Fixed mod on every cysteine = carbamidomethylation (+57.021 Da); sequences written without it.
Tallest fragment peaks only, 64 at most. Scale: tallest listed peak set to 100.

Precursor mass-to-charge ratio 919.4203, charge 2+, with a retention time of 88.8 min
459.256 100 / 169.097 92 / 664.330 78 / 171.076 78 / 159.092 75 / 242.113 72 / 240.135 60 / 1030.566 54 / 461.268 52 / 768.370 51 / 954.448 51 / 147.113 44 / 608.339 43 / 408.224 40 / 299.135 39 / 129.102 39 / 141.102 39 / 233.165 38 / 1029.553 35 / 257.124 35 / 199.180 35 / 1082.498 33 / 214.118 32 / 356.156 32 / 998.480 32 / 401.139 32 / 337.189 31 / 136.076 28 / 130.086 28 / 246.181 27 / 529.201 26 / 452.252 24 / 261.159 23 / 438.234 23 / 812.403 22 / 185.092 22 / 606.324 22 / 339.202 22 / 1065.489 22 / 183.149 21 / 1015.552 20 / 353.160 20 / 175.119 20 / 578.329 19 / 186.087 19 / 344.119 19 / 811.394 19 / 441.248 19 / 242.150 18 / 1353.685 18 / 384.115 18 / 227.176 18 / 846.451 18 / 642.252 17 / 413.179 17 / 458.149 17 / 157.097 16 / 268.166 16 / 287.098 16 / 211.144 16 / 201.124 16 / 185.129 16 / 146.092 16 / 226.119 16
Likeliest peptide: unidentified
Observed mass: 1836.826 Da

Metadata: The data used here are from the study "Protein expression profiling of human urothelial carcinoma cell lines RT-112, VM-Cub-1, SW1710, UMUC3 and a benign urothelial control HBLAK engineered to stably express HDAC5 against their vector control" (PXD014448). Organism of origin: Homo sapiens. Sample conditions: strain: SW1710; material: cultured cells; genotype: empty vector control; health: urothelial carcinoma; medium: DMEM GlutaMAX with 10% fetal calf serum. Enzymatic digestion was performed using trypsin. Instrument: Q Exactive (fragmentation by HCD).